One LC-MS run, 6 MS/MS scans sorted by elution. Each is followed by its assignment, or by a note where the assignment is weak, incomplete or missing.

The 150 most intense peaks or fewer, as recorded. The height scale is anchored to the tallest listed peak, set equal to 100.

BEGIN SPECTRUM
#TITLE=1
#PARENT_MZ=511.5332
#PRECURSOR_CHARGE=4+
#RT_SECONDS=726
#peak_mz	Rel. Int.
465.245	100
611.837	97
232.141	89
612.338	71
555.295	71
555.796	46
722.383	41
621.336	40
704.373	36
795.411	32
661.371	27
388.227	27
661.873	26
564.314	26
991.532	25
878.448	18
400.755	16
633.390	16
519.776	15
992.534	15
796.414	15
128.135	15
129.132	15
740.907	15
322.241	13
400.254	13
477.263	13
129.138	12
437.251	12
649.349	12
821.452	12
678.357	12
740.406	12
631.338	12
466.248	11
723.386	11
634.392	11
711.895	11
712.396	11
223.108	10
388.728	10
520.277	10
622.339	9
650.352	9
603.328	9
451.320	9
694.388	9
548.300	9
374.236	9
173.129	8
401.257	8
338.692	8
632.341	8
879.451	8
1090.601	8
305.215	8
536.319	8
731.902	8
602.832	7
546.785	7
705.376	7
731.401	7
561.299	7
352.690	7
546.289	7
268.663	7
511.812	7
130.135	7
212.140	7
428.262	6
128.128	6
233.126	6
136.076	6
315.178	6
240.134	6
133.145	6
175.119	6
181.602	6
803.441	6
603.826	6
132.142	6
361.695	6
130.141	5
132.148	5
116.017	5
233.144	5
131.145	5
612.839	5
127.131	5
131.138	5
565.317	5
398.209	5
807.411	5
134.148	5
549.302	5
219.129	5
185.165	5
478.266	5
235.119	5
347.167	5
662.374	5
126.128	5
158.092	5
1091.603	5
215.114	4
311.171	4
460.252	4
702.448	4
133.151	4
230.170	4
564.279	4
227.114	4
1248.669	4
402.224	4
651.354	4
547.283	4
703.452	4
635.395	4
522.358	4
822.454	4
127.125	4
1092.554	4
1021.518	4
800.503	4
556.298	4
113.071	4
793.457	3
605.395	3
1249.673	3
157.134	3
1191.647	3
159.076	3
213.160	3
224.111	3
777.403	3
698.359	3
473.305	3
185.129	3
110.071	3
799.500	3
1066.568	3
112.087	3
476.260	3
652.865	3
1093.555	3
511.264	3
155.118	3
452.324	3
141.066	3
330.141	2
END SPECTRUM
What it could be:
- [TMTpro]-C[Carbamidomethyl]VGTVLASRPHTLDGR (confidence 0.99)
Cleavages seen: 15 of 15; Neutral mass: 2042.104 Da
Peak identities: Imm-H at 110.071, Imm-R-NH3 at 112.087, tag reporter at 126.128, tag reporter at 127.125, tag reporter at 127.131, tag reporter at 128.128, tag reporter at 128.135, tag reporter at 129.132, tag reporter at 129.138, tag reporter at 130.135, tag reporter at 130.141, tag reporter at 131.138, tag reporter at 131.145, tag reporter at 132.142, tag reporter at 132.148, tag reporter at 133.145, tag reporter at 133.151, tag reporter at 134.148, int. GT-H2O at 141.066, int. LA-CO at 157.134, y_1-NH3 at 158.092, int. GT at 159.076, y_1 at 175.119, int. LA at 185.129, int. VL-CO at 185.165, int. VL at 213.160, y_2-NH3 at 215.114, y_2 at 232.141, y_2 isotope at 233.144, int. PH at 235.119, tag ion at 305.215, int. ASR at 315.178, y_3-NH3 at 330.141, y_3 at 347.167, y_7^2 at 398.209, int. LASR at 428.262, a_1 at 437.251, y_4 at 460.252, b_1 at 465.245, b_1 isotope at 466.248, y_8^2 at 476.260, y_9^2 at 519.776, y_9^2 isotope at 520.277, a_2 at 536.319, y_10-H2O^2 at 546.289, y_10-NH3^2 at 546.785, y_10-NH3^2 isotope at 547.283, y_10^2 at 555.295, y_10^2 isotope at 555.796, y_10^2 2nd isotope at 556.298, y_5 at 561.299, int. PHTLD at 564.279, b_2 at 564.314, b_2 isotope at 565.317, y_11-H2O^2 at 602.832, b_3-H2O at 603.328, y_11^2 at 611.837, y_11^2 isotope at 612.338, y_11^2 2nd isotope at 612.839, b_3 at 621.336, b_3 isotope at 622.339, y_12^2 at 661.371, y_12^2 isotope at 661.873, y_12^2 2nd isotope at 662.374, a_4 at 694.388, y_6 at 698.359, b_4-H2O at 704.373, b_4-H2O isotope at 705.376, y_13^2 at 711.895, y_13^2 isotope at 712.396, b_4 at 722.383, b_4 isotope at 723.386, y_14-H2O^2 at 731.401, y_14-H2O^2 isotope at 731.902, y_14^2 at 740.406, y_14^2 isotope at 740.907, y_7-H2O at 777.403, a_5 at 793.457, y_7 at 795.411, y_7 isotope at 796.414, b_5-H2O at 803.441, b_5 at 821.452, b_5 isotope at 822.454, y_9-NH3 at 1021.518, y_10-NH3 at 1092.554, y_10-NH3 isotope at 1093.555

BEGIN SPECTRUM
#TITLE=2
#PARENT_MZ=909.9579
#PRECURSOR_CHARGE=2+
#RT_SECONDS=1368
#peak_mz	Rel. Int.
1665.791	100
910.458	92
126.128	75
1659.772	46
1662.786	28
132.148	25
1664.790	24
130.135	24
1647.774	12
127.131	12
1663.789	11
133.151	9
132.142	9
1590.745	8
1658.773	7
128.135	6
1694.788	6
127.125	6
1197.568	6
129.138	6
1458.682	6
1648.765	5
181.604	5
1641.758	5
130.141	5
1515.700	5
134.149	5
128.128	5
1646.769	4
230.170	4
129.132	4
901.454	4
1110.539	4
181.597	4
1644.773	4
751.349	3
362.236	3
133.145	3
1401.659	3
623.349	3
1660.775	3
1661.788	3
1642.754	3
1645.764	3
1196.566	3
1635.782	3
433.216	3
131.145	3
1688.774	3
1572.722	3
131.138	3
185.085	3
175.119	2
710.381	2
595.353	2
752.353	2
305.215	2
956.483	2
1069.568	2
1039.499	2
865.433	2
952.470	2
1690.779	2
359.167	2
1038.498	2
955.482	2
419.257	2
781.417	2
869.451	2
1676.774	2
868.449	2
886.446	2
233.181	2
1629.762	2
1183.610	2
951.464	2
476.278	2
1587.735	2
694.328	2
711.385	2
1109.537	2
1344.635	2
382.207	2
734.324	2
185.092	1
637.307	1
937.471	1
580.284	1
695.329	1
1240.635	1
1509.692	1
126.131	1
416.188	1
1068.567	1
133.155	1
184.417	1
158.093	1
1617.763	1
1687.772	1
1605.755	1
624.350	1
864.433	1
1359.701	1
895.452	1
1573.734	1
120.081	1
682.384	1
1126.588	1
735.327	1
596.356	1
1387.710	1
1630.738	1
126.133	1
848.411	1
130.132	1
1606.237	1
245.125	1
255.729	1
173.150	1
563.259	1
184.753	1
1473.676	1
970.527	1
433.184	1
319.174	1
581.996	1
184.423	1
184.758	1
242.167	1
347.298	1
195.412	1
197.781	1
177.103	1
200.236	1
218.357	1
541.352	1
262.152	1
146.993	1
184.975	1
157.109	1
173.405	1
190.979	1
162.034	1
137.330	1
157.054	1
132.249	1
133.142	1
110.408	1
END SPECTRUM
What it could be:
- [TMTpro]-GGGFSASSLGGGFGGGSR (confidence 0.90)
Cleavages seen: 16 of 17; Neutral mass: 1817.901 Da
Peak identities: Imm-F at 120.081, tag reporter at 126.128, tag reporter at 126.131, tag reporter at 126.133, tag reporter at 127.125, tag reporter at 127.131, tag reporter at 128.128, tag reporter at 128.135, tag reporter at 129.132, tag reporter at 129.138, tag reporter at 130.132, tag reporter at 130.135, tag reporter at 130.141, tag reporter at 131.138, tag reporter at 131.145, tag reporter at 132.142, tag reporter at 132.148, tag reporter at 133.142, tag reporter at 133.145, tag reporter at 133.151, tag reporter at 133.155, tag reporter at 134.149, y_1-H2O at 157.109, y_1-NH3 at 158.093, y_1 at 175.119, y_2-NH3 at 245.125, y_2 at 262.152, tag ion at 305.215, y_3 at 319.174, y_4-NH3 at 359.167, b_1 at 362.236, y_5-NH3 at 416.188, b_2 at 419.257, y_5 at 433.216, b_3 at 476.278, y_6-NH3 at 563.259, y_6 at 580.284, a_4 at 595.353, a_4 isotope at 596.356, b_4 at 623.349, b_4 isotope at 624.350, y_7 at 637.307, a_5 at 682.384, y_8 at 694.328, y_8 isotope at 695.329, b_5 at 710.381, b_5 isotope at 711.385, y_9-NH3 at 734.324, y_9-NH3 isotope at 735.327, y_9 at 751.349, y_9 isotope at 752.353, b_6 at 781.417, y_10 at 864.433, b_7 at 868.449, b_7 isotope at 869.451, b_8-H2O at 937.471, y_11 at 951.464, y_11 isotope at 952.470, b_8 at 955.482, b_8 isotope at 956.483, y_12 at 1038.498, y_12 isotope at 1039.499, b_9 at 1068.567, y_13 at 1109.537, y_14 at 1196.566

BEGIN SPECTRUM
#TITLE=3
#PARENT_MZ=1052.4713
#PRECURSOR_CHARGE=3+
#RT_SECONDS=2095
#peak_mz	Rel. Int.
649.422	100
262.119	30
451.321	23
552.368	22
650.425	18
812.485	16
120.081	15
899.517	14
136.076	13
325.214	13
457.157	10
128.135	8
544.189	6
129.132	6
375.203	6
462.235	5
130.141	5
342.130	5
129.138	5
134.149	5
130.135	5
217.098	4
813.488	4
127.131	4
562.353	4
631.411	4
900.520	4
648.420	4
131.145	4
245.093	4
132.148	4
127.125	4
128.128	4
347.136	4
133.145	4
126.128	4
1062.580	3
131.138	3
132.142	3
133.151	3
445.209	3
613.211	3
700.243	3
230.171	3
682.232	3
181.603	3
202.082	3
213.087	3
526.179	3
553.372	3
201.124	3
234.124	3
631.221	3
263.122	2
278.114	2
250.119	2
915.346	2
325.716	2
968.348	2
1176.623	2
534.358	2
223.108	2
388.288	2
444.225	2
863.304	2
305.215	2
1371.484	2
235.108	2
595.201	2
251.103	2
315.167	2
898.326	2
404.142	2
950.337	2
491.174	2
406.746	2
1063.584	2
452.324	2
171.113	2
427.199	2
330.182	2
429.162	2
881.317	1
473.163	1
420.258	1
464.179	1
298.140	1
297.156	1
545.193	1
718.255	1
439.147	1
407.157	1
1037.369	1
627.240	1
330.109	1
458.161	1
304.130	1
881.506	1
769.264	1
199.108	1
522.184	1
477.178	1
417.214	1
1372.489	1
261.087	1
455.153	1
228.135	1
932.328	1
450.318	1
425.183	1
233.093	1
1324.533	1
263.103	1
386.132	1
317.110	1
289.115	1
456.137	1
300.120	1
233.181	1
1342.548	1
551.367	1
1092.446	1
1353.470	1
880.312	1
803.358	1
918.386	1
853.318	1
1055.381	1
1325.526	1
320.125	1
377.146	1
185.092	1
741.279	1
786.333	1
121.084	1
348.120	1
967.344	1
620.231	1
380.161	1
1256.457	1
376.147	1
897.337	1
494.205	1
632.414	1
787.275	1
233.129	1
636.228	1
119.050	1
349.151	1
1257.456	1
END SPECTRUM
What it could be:
- FNISPDEDSSSYSSNSDFNYSYPTK[TMTpro] (confidence 0.90)
Cleavages seen: 14 of 24; Neutral mass: 3154.392 Da
Peak identities: Imm-F at 120.081, Imm-F isotope at 121.084, tag reporter at 126.128, tag reporter at 127.125, tag reporter at 127.131, tag reporter at 128.128, tag reporter at 128.135, tag reporter at 129.132, tag reporter at 129.138, tag reporter at 130.135, tag reporter at 130.141, tag reporter at 131.138, tag reporter at 131.145, tag reporter at 132.142, tag reporter at 132.148, tag reporter at 133.145, tag reporter at 133.151, tag reporter at 134.149, Imm-Y at 136.076, int. PT-CO at 171.113, int. SP at 185.092, int. PT at 199.108, int. IS at 201.124, int. SN at 202.082, int. PD at 213.087, int. SY-CO at 223.108, int. NI at 228.135, int. SY-H2O at 233.093, a_2 at 234.124, int. DF-CO at 235.108, b_2-NH3 at 245.093, int. NY-CO at 250.119, int. SY at 251.103, b_2 at 262.119, int. DF at 263.103, b_2 isotope at 263.122, int. NY at 278.114, int. SSN at 289.115, int. NIS-H2O at 297.156, int. SPD at 300.120, tag ion at 305.215, int. NIS at 315.167, int. NSD at 317.110, y_3^2 at 325.214, y_3^2 isotope at 325.716, int. PDE at 342.130, b_3 at 375.203, int. SSNS at 376.147, int. DFN at 377.146, int. SNSD at 404.142, y_4^2 at 406.746, int. FNY at 425.183, int. SPDE at 429.162, b_4-H2O at 444.225, b_4-NH3 at 445.209, y_1 at 451.321, y_1 isotope at 452.324, int. PDED at 457.157, int. PDED isotope at 458.161, b_4 at 462.235, int. NSDF at 464.179, y_2-H2O at 534.358, int. PDEDS at 544.189, int. PDEDS isotope at 545.193, y_2 at 552.368, y_2 isotope at 553.372, int. PDEDSS at 631.221, y_3-H2O at 631.411, y_3-H2O isotope at 632.414, y_3 at 649.422, y_3 isotope at 650.425, b_7-NH3 at 786.333, b_7 at 803.358, y_4 at 812.485, y_4 isotope at 813.488, y_5-H2O at 881.506, y_5 at 899.517, y_5 isotope at 900.520, b_8 at 918.386, y_6 at 1062.580, y_6 isotope at 1063.584, b_10 at 1092.446, y_7 at 1176.623, b_12-H2O at 1324.533, b_12-H2O isotope at 1325.526, b_12 at 1342.548

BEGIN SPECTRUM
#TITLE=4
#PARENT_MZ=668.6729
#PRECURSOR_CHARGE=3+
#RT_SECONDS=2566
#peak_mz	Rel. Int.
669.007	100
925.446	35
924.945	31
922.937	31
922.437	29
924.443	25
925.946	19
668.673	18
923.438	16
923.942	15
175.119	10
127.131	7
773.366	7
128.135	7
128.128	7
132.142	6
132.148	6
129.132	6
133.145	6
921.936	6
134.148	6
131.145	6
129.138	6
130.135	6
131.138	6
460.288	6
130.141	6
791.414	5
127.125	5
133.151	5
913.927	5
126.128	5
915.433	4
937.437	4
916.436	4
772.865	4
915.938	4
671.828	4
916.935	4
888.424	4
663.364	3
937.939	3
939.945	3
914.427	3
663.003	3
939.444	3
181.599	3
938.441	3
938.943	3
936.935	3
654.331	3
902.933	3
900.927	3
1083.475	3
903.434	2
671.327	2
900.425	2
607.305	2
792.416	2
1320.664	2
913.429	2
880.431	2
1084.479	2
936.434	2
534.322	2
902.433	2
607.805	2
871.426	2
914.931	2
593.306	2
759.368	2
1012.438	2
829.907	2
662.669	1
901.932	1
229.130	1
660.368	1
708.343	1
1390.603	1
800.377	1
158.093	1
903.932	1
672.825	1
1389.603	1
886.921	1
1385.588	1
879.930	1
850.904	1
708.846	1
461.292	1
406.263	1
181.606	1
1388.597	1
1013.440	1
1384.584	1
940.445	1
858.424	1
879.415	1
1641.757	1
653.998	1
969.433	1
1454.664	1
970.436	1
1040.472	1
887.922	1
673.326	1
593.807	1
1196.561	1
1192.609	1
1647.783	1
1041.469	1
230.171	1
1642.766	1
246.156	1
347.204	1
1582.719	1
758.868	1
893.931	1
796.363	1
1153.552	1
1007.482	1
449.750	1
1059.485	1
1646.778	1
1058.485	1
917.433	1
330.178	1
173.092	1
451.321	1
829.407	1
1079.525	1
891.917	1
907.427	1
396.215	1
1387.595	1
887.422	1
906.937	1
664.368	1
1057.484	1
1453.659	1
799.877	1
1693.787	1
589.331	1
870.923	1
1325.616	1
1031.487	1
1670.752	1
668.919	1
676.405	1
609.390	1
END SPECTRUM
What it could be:
- [TMTpro]-TQEQLASEMAELTAR plus a sodium ion in place of a proton (+21.982 Da), site not determined (confidence 0.90)
Neutral mass: 2002.997 Da
Peak identities: tag reporter at 126.128, tag reporter at 127.125, tag reporter at 127.131, tag reporter at 128.128, tag reporter at 128.135, tag reporter at 129.132, tag reporter at 129.138, tag reporter at 130.135, tag reporter at 130.141, tag reporter at 131.138, tag reporter at 131.145, tag reporter at 132.142, tag reporter at 132.148, tag reporter at 133.145, tag reporter at 133.151, tag reporter at 134.148, y_1-NH3 at 158.093, y_1 at 175.119, y_2-NH3 at 229.130, y_2 at 246.156, y_3-NH3 at 330.178, y_3 at 347.204, b_1 at 406.263, y_4 at 460.288, y_4 isotope at 461.292, b_2 at 534.322, y_5 at 589.331, y_6 at 660.368, precursor-H2O^3 at 662.669, precursor-NH3^3 at 663.003, b_3 at 663.364, b_3 isotope at 664.368, precursor^3 at 668.673, y_12^2 at 671.327, y_14^2 at 799.877, y_9-NH3 at 1012.438, y_9-NH3 isotope at 1013.440, y_10-NH3 at 1083.475, y_10-NH3 isotope at 1084.479, y_13-NH3 at 1453.659, y_13-NH3 isotope at 1454.664

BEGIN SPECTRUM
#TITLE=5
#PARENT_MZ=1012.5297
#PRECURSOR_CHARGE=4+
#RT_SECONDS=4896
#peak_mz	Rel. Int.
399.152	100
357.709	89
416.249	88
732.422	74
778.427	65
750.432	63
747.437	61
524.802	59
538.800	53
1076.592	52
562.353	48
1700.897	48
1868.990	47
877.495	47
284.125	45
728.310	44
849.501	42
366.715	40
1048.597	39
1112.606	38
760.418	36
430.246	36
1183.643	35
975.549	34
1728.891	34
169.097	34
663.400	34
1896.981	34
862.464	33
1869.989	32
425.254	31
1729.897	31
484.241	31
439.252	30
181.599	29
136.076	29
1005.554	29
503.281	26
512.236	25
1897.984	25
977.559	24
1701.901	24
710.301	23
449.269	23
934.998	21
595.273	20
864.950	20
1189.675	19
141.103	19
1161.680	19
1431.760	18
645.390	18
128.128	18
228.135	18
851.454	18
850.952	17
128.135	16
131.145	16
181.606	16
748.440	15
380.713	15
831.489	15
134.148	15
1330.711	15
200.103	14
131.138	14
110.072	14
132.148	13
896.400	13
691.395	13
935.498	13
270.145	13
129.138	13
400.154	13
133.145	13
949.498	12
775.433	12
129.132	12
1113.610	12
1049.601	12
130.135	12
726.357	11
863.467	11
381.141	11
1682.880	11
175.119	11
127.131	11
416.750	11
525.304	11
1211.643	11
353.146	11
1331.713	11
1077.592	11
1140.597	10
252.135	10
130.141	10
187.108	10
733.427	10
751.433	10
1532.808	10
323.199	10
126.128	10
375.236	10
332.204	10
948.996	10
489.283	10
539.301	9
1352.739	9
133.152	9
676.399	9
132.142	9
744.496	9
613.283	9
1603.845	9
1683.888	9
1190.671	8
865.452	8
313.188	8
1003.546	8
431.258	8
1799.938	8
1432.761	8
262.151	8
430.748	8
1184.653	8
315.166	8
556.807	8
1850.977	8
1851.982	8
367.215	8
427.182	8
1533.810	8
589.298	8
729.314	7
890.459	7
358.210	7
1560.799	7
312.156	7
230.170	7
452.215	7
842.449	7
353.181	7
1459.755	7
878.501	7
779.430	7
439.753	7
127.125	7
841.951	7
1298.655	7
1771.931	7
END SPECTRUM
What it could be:
- [TMTpro]-GSITS[Formyl]VQAIYVPADDLTDPAPATTFAHLDATTVLSR (confidence 0.30)
- [TMTpro]-GSITSVQAIYVPADDLT[Formyl]DPAPATTFAHLDATTVLSR (confidence 0.10)
- anything else (confidence 0.60)
Neutral mass: 4046.090 Da
Peak identities, taking the likeliest candidate: Imm-H at 110.072, tag reporter at 126.128, tag reporter at 127.125, tag reporter at 127.131, tag reporter at 128.128, tag reporter at 128.135, tag reporter at 129.132, tag reporter at 129.138, tag reporter at 130.135, tag reporter at 130.141, tag reporter at 131.138, tag reporter at 131.145, tag reporter at 132.142, tag reporter at 132.148, tag reporter at 133.145, tag reporter at 133.152, tag reporter at 134.148, Imm-Y at 136.076, y_1 at 175.119, int. PAT-H2O at 252.135, y_2 at 262.151, int. PAT at 270.145, int. PAD at 284.125, int. QAI at 313.188, y_3 at 375.236, int. PADD at 399.152, int. PADD isotope at 400.154, b_2-H2O at 431.258, b_2 at 449.269, int. PADDL at 512.236, y_10^2 at 556.807, b_3 at 562.353, int. PATTFA at 589.298, int. PADDLT at 613.283, b_4-H2O at 645.390, b_4 at 663.400, y_6 at 676.399, y_7 at 747.437, y_7 isotope at 748.440, a_5 at 750.432, a_5 isotope at 751.433, b_5-H2O at 760.418, b_5 at 778.427, b_5 isotope at 779.430, y_16-H2O^2 at 841.951, y_16-H2O^2 isotope at 842.449, a_6 at 849.501, y_16^2 at 850.952, y_16^2 isotope at 851.454, y_8 at 862.464, y_8 isotope at 863.467, b_6 at 877.495, b_6 isotope at 878.501, y_18^2 at 934.998, y_18^2 isotope at 935.498, y_9 at 975.549, a_7 at 977.559, b_7 at 1005.554, a_8 at 1048.597, a_8 isotope at 1049.601, b_8 at 1076.592, b_8 isotope at 1077.592, y_10 at 1112.606, y_10 isotope at 1113.610, a_9 at 1161.680, y_11 at 1183.643, y_11 isotope at 1184.653, b_9 at 1189.675, b_9 isotope at 1190.671, y_25^2 at 1298.655, y_12 at 1330.711, y_12 isotope at 1331.713, b_10 at 1352.739, y_13 at 1431.760, y_13 isotope at 1432.761, y_14 at 1532.808, y_14 isotope at 1533.810, y_15 at 1603.845, y_16-H2O at 1682.880, y_16-H2O isotope at 1683.888, y_16 at 1700.897, y_16 isotope at 1701.901, y_17 at 1771.931, y_18-H2O at 1850.977, y_18-H2O isotope at 1851.982, y_18 at 1868.990, y_18 isotope at 1869.989

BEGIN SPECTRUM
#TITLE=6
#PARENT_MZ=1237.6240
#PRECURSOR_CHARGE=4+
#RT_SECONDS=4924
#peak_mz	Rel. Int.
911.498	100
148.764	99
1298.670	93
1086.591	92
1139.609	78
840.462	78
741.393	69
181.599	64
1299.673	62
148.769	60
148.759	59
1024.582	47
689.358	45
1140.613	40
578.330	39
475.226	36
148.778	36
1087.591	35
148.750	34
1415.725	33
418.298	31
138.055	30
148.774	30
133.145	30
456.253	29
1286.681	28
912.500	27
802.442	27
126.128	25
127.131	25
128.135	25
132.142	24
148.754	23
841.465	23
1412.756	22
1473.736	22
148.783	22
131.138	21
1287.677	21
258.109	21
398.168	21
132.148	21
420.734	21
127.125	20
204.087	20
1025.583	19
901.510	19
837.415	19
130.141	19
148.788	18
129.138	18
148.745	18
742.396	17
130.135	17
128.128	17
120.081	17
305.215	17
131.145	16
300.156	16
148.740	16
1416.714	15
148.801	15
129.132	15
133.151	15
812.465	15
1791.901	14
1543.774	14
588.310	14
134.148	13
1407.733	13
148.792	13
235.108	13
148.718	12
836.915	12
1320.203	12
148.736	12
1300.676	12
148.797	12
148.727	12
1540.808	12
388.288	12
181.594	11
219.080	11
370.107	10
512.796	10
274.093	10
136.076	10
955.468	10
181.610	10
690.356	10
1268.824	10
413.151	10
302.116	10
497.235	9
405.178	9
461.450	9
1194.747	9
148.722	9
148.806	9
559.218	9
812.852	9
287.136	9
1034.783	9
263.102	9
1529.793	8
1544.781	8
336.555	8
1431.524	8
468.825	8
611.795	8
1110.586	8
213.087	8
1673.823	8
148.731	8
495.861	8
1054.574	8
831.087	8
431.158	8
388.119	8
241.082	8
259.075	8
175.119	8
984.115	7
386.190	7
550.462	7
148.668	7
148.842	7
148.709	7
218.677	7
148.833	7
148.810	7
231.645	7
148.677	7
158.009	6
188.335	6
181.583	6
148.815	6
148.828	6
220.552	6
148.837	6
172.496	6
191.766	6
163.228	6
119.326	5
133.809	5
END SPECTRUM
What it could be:
- [TMTpro]-LC[Carbamidomethyl]YVALDFEQEM[Oxidation]ATAASSSSLEK[TMTpro]SYELPDGQVITIGNER as its M+1 isotope (confidence 0.99)
Cleavages seen: 20 of 38; Neutral mass: 4946.467 Da (M+1 peak)
Peak identities: Imm-F at 120.081, tag reporter at 126.128, tag reporter at 127.125, tag reporter at 127.131, tag reporter at 128.128, tag reporter at 128.135, tag reporter at 129.132, tag reporter at 129.138, tag reporter at 130.135, tag reporter at 130.141, tag reporter at 131.138, tag reporter at 131.145, tag reporter at 132.142, tag reporter at 132.148, tag reporter at 133.145, tag reporter at 133.151, tag reporter at 134.148, Imm-Y at 136.076, y_1 at 175.119, int. PD at 213.087, int. M[Oxidation]A at 219.080, int. DF-CO at 235.108, int. EQ at 258.109, int. DF at 263.102, y_2-NH3 at 287.136, int. ALD at 300.156, tag ion at 305.215, int. PDGQ at 398.168, int. FEQ at 405.178, b_1 at 418.298, y_4 at 475.226, int. PDGQV at 497.235, b_2 at 578.330, y_5 at 588.310, y_6 at 689.358, y_6 isotope at 690.356, b_3 at 741.393, b_3 isotope at 742.396, y_7 at 802.442, a_4 at 812.465, b_4 at 840.462, b_4 isotope at 841.465, y_8 at 901.510, b_5 at 911.498, b_5 isotope at 912.500, b_6 at 1024.582, b_6 isotope at 1025.583, y_10 at 1086.591, y_10 isotope at 1087.591, b_7 at 1139.609, b_7 isotope at 1140.613, b_8 at 1286.681, b_8 isotope at 1287.677, y_12 at 1298.670, y_12 isotope at 1299.673, y_12 2nd isotope at 1300.676, y_21^2 at 1320.203, b_9 at 1415.725, y_14 at 1540.808, b_10 at 1543.774, b_10 isotope at 1544.781

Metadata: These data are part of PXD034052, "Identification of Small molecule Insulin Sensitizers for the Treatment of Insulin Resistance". Organism(s): Mus musculus. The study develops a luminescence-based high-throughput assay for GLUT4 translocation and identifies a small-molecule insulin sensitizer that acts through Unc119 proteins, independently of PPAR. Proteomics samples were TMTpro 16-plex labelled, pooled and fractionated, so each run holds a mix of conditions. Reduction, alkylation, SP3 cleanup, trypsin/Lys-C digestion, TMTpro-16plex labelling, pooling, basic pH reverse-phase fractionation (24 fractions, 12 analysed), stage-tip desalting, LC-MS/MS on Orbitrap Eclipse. Sample conditions: multiplex: pooled TMTpro-16plex channels of mixed experimental conditions. The peptides come from proteins digested with trypsin. Setup: Orbitrap Eclipse, HCD.